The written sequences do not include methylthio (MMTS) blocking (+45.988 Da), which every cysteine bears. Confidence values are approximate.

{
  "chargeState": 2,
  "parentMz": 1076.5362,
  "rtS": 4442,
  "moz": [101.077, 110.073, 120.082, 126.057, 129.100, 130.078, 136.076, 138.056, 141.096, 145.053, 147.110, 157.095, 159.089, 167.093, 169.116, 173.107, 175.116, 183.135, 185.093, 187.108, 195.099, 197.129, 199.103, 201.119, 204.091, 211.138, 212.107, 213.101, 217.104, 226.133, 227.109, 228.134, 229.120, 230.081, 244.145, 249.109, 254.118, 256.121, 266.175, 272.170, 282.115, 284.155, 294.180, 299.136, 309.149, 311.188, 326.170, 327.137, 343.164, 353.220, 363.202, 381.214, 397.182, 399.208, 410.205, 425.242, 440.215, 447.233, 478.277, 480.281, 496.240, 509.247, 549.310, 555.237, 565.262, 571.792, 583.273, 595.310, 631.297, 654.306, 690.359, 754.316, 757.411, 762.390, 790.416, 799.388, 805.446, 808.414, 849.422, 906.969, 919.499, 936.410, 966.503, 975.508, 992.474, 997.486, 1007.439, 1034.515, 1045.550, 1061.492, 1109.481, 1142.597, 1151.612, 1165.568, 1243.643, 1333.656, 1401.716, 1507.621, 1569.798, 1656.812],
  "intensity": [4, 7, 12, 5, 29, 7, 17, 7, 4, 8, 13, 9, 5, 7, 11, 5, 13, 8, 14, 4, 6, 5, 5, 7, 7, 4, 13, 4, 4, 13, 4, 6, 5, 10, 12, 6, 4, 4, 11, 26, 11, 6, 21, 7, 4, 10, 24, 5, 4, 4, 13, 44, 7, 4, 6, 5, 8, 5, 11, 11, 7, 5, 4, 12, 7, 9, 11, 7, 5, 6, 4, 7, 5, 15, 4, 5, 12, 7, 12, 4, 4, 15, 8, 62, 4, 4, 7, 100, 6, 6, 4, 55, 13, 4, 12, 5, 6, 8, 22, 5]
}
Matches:
* DSPPVSPAGTTPPVSPFAGSAGR (prob. 0.99)
Modifications: none
Chemical formula: C94H146N26O32
Calculated monoisotopic mass: 2151.0596 Da
Precursor error: -0.8 ppm
Cleavages seen: 11 of 22
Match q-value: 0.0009
Neutral mass: 2151.058 Da
Order not fixed by the main ion series: D1-S2, P3-V5, P7-A8, G9-T10, P13-V14, P16-A18, G19-G22
Assignments:
- imm(F), 120.082
- y1, 175.116
- PPV internal, 294.180
- SPPV internal, 381.214
- y5, 447.233
- b5, 496.240
- b6-H2O, 565.262
- b6, 583.273
- y8, 762.390
- y9, 849.422
- y21-H2O^2, 966.503
- y21^2, 975.508
- b11-H2O, 992.474
- y11, 1045.550
- y12, 1142.597
- y13, 1243.643
- y15, 1401.716
- y17, 1569.798

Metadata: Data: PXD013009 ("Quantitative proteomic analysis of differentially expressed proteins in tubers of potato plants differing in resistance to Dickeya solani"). Organism: Solanum tuberosum. Sample details: material: tuber tissue. Digestion: trypsin. Instrument | Q Exactive.